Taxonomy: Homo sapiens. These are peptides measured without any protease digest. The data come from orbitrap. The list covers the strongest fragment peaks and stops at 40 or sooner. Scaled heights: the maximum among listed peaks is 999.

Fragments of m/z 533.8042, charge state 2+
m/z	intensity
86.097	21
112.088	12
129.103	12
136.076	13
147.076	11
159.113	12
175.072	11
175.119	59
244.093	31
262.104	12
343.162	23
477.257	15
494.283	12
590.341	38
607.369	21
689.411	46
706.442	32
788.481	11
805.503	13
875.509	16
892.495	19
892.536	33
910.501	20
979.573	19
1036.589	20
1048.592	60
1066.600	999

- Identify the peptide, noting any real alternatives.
  SSSVVLRYR
Confidence: 0.99

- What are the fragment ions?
  m/z 86.097: immonium L/I
m/z 112.088: immonium R-NH3
m/z 136.076: immonium Y
m/z 147.076: a2
m/z 175.072: b2
m/z 175.119: y1
m/z 244.093: b3-H2O
m/z 262.104: b3
m/z 343.162: b4-H2O
m/z 477.257: y3-NH3
m/z 494.283: y3
m/z 590.341: y4-NH3
m/z 607.369: y4
m/z 689.411: y5-NH3
m/z 706.442: y5
m/z 788.481: y6-NH3
m/z 805.503: y6
m/z 875.509: y7-NH3
m/z 892.495: b8
m/z 892.536: y7
m/z 979.573: y8
m/z 1066.600: prec

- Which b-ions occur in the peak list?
  b2, b3 and b8.

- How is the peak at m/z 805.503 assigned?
  m/z 805.503 is labelled y6, which refers to the last 6 residues (VVLRYR), charge 1+.